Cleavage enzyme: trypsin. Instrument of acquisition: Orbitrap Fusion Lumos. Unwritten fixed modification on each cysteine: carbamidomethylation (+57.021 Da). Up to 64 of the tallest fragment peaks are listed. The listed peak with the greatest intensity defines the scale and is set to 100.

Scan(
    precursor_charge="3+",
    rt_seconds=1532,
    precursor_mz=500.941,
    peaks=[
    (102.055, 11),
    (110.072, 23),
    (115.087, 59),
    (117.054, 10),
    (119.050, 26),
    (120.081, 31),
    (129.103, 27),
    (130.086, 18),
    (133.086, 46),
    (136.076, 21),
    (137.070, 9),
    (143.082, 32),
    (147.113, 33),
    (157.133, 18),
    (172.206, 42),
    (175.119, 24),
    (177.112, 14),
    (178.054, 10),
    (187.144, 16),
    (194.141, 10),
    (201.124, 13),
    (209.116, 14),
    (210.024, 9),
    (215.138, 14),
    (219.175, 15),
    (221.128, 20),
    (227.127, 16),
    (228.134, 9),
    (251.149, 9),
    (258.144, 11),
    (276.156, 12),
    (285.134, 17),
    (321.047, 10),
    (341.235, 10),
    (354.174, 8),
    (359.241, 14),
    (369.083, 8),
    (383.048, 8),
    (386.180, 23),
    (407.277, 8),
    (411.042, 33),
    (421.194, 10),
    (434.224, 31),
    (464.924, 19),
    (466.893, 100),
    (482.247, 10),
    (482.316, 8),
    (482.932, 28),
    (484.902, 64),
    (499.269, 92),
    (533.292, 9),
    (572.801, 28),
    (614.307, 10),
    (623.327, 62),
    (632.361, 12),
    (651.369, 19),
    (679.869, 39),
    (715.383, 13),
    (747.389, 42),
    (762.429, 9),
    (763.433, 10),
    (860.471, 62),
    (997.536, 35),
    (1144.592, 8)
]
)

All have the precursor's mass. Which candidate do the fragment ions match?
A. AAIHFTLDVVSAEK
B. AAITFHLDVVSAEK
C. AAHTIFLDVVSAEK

Answer: B
The counts of b and y ions that match are 11 for A, 15 for B and 10 for C.

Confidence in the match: 99%
Peak identities: y9++ = 499.269, y11++ = 623.327, y8 = 860.471, a2 = 115.087, y7 = 747.389, y12++ = 679.869, y9 = 997.536, y1 = 147.113, b2 = 143.082, immonium F = 120.081, y4 = 434.224, y10++ = 572.801, y1-H2O = 129.103, TFH internal = 386.180, immonium H = 110.072, y1-NH3 = 130.086, FH internal = 285.134, IT-CO internal = 187.144, IT internal = 215.138, y13++ = 715.383, y6 = 632.361, y2 = 276.156, immonium E = 102.055, y2-H2O = 258.144, y5 = 533.292, HL internal = 251.149, y10 = 1144.592